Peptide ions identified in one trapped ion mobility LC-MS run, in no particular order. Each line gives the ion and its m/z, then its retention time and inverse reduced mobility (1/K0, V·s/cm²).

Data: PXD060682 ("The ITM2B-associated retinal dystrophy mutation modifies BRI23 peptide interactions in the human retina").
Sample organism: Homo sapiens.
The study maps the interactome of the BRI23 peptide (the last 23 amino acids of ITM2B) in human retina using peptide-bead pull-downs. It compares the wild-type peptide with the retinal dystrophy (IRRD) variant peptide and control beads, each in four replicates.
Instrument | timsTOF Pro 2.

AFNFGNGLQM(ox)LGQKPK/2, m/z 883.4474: 30.5 min, 1/K0 1.230
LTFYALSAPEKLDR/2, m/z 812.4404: 32.2 min, 1/K0 1.136
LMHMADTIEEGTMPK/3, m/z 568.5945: 23.5 min, 1/K0 0.843
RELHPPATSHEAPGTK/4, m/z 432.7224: 6.7 min, 1/K0 0.793
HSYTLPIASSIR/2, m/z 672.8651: 26.2 min, 1/K0 0.979
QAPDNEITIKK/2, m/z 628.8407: 10.6 min, 1/K0 0.936
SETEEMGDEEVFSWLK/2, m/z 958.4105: 40.5 min, 1/K0 1.138
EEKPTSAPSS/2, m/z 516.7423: 5.2 min, 1/K0 0.793
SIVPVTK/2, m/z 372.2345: 9.7 min, 1/K0 0.772
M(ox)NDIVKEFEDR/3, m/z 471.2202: 28.3 min, 1/K0 0.774
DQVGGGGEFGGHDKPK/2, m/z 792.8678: 8.0 min, 1/K0 1.103
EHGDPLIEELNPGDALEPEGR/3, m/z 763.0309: 34.0 min, 1/K0 0.948
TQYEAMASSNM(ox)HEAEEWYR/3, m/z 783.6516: 28.7 min, 1/K0 0.926
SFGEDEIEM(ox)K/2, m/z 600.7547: 20.8 min, 1/K0 0.904
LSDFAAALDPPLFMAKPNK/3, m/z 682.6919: 40.0 min, 1/K0 0.954
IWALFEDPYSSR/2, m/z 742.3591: 39.5 min, 1/K0 1.025
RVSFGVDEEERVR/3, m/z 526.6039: 14.8 min, 1/K0 0.843
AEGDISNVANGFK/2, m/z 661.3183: 21.6 min, 1/K0 0.988
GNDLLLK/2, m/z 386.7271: 17.7 min, 1/K0 0.753
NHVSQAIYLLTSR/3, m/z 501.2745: 32.4 min, 1/K0 0.800
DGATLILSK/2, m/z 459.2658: 21.5 min, 1/K0 0.804
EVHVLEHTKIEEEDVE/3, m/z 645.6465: 17.2 min, 1/K0 0.866
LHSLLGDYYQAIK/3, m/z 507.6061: 32.1 min, 1/K0 0.830
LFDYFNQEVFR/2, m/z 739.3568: 38.4 min, 1/K0 1.012
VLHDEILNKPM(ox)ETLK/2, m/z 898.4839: 23.0 min, 1/K0 1.185
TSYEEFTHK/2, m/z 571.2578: 12.1 min, 1/K0 0.884
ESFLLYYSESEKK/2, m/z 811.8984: 30.1 min, 1/K0 1.102
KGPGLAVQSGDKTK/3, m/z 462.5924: 6.7 min, 1/K0 0.814
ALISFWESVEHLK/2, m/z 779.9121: 41.2 min, 1/K0 1.098
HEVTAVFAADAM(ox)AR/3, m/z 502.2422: 24.6 min, 1/K0 0.839
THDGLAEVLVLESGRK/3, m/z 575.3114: 30.9 min, 1/K0 0.893
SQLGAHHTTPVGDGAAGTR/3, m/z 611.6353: 7.5 min, 1/K0 0.834
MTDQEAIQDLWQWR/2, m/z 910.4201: 41.7 min, 1/K0 1.108
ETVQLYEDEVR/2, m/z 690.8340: 21.6 min, 1/K0 0.980
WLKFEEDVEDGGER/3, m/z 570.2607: 26.1 min, 1/K0 0.846
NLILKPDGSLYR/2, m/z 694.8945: 25.1 min, 1/K0 1.024
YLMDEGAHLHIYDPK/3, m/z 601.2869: 25.7 min, 1/K0 0.897
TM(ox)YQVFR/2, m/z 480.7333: 17.2 min, 1/K0 0.834
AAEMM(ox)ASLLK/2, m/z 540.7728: 31.0 min, 1/K0 0.872
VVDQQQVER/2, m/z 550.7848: 7.2 min, 1/K0 0.836
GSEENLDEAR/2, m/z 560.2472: 8.0 min, 1/K0 0.856
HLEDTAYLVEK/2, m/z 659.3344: 17.8 min, 1/K0 0.969
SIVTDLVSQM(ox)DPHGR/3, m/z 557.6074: 38.4 min, 1/K0 0.842
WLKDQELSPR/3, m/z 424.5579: 16.1 min, 1/K0 0.780
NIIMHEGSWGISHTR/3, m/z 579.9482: 21.0 min, 1/K0 0.865
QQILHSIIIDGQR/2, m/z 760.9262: 26.2 min, 1/K0 1.057
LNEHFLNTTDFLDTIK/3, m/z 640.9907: 37.8 min, 1/K0 0.897
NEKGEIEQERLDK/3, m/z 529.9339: 7.9 min, 1/K0 0.785
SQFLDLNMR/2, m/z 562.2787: 31.0 min, 1/K0 0.903
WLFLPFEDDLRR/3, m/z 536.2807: 42.2 min, 1/K0 0.842
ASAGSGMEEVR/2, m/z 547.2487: 9.0 min, 1/K0 0.853
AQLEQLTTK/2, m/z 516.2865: 13.8 min, 1/K0 0.858
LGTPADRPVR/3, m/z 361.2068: 8.2 min, 1/K0 0.750
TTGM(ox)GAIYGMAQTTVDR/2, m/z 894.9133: 32.4 min, 1/K0 1.124
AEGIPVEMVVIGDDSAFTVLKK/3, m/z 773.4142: 41.8 min, 1/K0 0.992
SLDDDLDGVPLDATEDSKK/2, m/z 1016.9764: 27.2 min, 1/K0 1.186
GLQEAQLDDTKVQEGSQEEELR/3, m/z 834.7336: 19.8 min, 1/K0 1.046
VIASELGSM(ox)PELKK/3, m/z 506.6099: 25.7 min, 1/K0 0.823
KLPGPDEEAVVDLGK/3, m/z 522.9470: 25.2 min, 1/K0 0.791
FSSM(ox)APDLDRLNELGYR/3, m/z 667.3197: 33.7 min, 1/K0 0.866
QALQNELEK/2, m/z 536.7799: 13.1 min, 1/K0 0.901
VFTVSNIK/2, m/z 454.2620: 20.1 min, 1/K0 0.807
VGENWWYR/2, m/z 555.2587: 29.3 min, 1/K0 0.873
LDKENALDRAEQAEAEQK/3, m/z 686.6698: 15.6 min, 1/K0 0.885
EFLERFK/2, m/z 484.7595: 20.4 min, 1/K0 0.837
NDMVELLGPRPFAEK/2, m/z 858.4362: 33.2 min, 1/K0 1.137